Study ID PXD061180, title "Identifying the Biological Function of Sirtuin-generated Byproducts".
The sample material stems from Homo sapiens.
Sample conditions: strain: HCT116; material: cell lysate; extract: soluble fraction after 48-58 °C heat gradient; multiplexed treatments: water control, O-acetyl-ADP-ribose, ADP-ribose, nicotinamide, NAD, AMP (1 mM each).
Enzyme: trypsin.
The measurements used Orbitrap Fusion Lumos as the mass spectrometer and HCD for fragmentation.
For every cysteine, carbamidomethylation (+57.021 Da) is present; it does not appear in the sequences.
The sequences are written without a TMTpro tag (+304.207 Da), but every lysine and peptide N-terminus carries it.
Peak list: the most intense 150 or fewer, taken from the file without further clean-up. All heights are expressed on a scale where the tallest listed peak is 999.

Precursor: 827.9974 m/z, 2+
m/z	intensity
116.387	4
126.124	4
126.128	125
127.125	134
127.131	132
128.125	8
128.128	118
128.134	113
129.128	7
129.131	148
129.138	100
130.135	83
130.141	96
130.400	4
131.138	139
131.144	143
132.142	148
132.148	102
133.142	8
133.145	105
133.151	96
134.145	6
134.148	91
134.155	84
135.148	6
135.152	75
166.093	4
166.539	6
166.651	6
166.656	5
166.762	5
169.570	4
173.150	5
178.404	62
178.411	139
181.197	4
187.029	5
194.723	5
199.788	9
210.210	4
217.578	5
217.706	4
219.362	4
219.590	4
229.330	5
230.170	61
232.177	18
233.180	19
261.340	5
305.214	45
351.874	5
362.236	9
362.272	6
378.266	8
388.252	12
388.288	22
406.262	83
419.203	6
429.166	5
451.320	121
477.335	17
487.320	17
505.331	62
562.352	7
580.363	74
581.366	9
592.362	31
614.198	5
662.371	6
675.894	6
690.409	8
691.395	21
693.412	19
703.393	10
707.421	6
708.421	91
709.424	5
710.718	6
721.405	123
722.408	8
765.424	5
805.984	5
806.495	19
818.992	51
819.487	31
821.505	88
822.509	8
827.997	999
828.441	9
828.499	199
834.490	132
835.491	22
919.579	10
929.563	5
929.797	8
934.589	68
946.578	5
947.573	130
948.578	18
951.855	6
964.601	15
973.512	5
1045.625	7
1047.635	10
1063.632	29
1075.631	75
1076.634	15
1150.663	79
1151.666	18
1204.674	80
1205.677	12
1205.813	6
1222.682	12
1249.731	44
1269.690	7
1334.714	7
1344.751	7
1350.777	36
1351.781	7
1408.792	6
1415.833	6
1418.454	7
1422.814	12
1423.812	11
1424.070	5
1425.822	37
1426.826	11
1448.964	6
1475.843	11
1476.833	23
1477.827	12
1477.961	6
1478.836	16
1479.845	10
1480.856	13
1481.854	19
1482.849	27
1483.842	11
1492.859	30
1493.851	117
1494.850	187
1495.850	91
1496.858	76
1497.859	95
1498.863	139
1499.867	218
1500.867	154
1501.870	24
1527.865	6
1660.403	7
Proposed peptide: TVSELLQEK
Confidence in the match: 0.99
Chemical formula: C61[13C]14H129N13[15N]4O23
Error: +0.3 ppm
Share of listed intensity explained: 71%
Bonds covered: 8 of 8
Protein match: snRNA-activating protein complex subunit 4 (SNAPC4, Q5SXM2)
Protein positions: 892-900
Protein's organism: Homo sapiens
Residues the ladder does not order: none
Fragment matches:
y1 451.320
y2 580.363
y3 708.421
y4 821.505
y5 934.589
y6 1063.632
y7 1150.663
y8 1249.731
b1 406.262
b2 505.331
b3 592.362
b4 721.405
b5 834.490
b6 947.573
b7 1075.631
b8 1204.674
y2-H2O 562.352
y3-H2O 690.409
y3-NH3 691.395
y6-H2O 1045.625
b2-H2O 487.320
b4-H2O 703.393
b6-H2O 929.563
a1 378.266
a2 477.335
a4 693.412
a5 806.495
a6 919.579
a7 1047.635
prec-H2O^2+ 818.992
prec^2+ 827.997
whole tag 305.214
reporter 126.124
reporter 126.128
reporter 127.125
reporter 127.131
reporter 128.125
reporter 128.128
reporter 128.134
reporter 129.128
reporter 129.131
reporter 129.138
reporter 130.135
reporter 130.141
reporter 131.138
reporter 131.144
reporter 132.142
reporter 132.148
reporter 133.142
reporter 133.145
reporter 133.151
reporter 134.145
reporter 134.148
reporter 134.155
reporter 135.148
reporter 135.152
y2 M+1 581.366
y3 M+1 709.424
b4 M+1 722.408
prec-H2O^2+ M+1 819.487
y4 M+1 822.509
prec^2+ M+1 828.499
b5 M+1 835.491
b6 M+1 948.578
b7 M+1 1076.634
y7 M+1 1151.666
b8 M+1 1205.677